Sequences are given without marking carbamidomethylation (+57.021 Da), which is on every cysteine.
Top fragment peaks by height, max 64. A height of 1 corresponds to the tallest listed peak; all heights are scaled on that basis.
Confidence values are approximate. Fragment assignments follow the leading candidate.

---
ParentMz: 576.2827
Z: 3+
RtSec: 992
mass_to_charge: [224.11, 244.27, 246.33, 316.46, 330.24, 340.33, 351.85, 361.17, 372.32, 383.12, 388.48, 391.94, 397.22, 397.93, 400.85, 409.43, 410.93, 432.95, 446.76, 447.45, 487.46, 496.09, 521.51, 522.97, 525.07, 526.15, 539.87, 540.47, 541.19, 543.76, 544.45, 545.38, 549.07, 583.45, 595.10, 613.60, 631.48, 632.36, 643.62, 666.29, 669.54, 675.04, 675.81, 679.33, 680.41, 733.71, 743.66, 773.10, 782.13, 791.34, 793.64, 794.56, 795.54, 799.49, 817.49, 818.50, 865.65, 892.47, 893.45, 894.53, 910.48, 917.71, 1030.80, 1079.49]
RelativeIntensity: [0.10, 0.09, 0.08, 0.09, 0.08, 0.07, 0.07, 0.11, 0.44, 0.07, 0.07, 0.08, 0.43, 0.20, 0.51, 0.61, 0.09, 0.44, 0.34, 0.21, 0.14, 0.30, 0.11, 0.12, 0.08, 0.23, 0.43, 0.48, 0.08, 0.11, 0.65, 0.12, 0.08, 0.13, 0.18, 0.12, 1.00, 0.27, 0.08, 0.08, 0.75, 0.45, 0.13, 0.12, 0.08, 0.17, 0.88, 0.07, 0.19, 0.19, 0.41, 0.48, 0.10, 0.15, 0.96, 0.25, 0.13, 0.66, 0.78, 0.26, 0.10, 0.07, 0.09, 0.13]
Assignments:
mz,ion
244.27,y2+ +PK
372.32,y3+ +K
544.45,y5+ +GD
631.48,y6+ +S
316.46,y6++
817.49,y7+ +W
409.43,y7++
1030.80,y10+ +GGV
595.10,y12++ +SA
675.04,y13++ +C
743.66,y14++ +H
496.09,y14+++
910.48,b9+
549.07,b10++ +W
799.49,y7-H2O+
679.33,b6-H2O+
583.45,b11-H2O++
782.13,b15-H2O++
397.22,y12+++ or b8-H2O++
487.46,y4+ or y9++
545.38,y5+ M+1
632.36,y6+ M+1
818.50,y7+ M+1
Sequences that fit:
- QIHCSAGGVWSGDKPK (0.99)
Modified residues: only the fixed ones; Formula: C74H115N23O23S; Matched intensity: 47%; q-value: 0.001; Precursor neutral mass: 1725.826 Da; Residues whose order the peaks leave open: Q1-I2, S5-A6, G7-V9, G12-D13, P15-K16

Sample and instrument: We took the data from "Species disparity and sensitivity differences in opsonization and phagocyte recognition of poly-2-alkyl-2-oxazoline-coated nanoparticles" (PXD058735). The proteins had been digested by trypsin. Fragmentation was carried out by CID, with LTQ Orbitrap as the instrument. Fragments were measured at unit resolution, so match them within 0.5 m/z.